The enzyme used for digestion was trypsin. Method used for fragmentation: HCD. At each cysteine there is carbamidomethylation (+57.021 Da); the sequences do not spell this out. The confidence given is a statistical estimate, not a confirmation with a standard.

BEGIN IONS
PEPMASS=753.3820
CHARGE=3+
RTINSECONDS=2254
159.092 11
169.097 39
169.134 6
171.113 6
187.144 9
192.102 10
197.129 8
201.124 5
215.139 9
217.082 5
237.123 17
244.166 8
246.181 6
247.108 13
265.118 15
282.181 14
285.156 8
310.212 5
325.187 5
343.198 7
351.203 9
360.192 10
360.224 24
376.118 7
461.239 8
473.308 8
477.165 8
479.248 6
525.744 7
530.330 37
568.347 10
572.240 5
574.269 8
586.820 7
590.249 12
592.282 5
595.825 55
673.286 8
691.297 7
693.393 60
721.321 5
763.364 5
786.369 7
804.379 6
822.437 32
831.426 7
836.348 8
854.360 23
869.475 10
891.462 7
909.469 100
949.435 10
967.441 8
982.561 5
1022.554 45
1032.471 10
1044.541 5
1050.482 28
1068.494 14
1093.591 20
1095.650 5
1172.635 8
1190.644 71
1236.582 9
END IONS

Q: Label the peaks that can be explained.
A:
int. PA 169.097
int. GI 171.113
int. TL-CO 187.144
int. TL-H2O 197.129
int. LS 201.124
int. TL 215.139
int. SE 217.082
a2 237.123
y2 246.181
b2-H2O 247.108
b2 265.118
int. PAL 282.181
int. GIN 285.156
y3-NH3 343.198
b3-H2O 360.192
y3 360.224
int. MED 376.118
b4-H2O 461.239
y4 473.308
int. TMED 477.165
b4 479.248
y5 530.330
y11-H2O++ 586.820
b5-H2O 592.282
y11++ 595.825
y6 693.393
b6-H2O 721.321
y7 822.437
b7-H2O 836.348
b7 854.360
y8-H2O 891.462
y8 909.469
b8-H2O 949.435
b8 967.441
y9 1022.554
b9-H2O 1050.482
b9 1068.494
y10 1093.591
y11-H2O 1172.635
y11 1190.644
b11 1236.582

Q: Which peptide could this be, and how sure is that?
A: YTLTMEDLTPALSEYGINVK
Confidence: 99%

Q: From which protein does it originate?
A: Transcription initiation factor TFIID subunit 10 (TAF10, Q12962), residues 193 to 212.

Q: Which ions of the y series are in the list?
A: y2, y3, y4, y5, y6, y7, y8, y9, y10 and y11.

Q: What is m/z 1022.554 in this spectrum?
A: Ion y9 is the peak at m/z 1022.554: the last 9 residues (LSEYGINVK), charge 1+.